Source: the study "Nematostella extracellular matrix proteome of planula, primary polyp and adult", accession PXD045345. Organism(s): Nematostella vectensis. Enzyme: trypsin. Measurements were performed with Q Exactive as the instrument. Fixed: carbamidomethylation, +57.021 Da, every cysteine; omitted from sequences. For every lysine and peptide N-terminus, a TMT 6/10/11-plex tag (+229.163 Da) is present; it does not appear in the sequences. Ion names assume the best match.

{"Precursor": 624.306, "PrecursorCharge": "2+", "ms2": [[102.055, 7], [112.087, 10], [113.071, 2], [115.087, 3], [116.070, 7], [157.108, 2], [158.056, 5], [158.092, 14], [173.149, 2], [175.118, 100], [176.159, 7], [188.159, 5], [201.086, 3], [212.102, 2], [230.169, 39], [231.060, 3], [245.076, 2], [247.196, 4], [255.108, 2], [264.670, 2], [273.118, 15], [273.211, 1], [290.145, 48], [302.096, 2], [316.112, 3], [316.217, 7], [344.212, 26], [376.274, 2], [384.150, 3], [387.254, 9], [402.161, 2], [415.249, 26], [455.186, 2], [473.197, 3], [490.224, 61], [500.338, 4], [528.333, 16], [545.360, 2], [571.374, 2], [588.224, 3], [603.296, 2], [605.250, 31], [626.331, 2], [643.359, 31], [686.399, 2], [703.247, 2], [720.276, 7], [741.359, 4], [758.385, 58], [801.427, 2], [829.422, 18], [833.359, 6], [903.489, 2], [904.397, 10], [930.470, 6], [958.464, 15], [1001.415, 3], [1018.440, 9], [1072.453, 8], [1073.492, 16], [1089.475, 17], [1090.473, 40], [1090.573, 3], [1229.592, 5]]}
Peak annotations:
imm. E: 102.055
imm. R-17: 112.087
y1-18: 157.108
y1-17: 158.092
y1: 175.118
AE internal: 201.086
cleaved tag: 230.169
DD internal: 231.060
ED internal: 245.076
y2-17: 273.118
y2: 290.145
DDA internal: 302.096
DAE internal: 316.112
a1: 316.217
b1: 344.212
a2: 387.254
y3-17: 402.161
b2: 415.249
y4-17: 473.197
y4: 490.224
a3: 500.338
b3: 528.333
y5-17: 588.224
y5: 605.250
b4-17: 626.331
b4: 643.359
y6-17: 703.247
y6: 720.276
b5-17: 741.359
b5: 758.385
a6: 801.427
b6: 829.422
y7: 833.359
y8: 904.397
a7: 930.470
b7: 958.464
b8: 1073.492
Best match: NAIDDAEDR
Confidence: high, 99%
Modifications: only the fixed ones
Theoretical neutral mass: 1246.5992 Da
Bond coverage: 8 of 8
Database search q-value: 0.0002
Observed mass: 1246.597 Da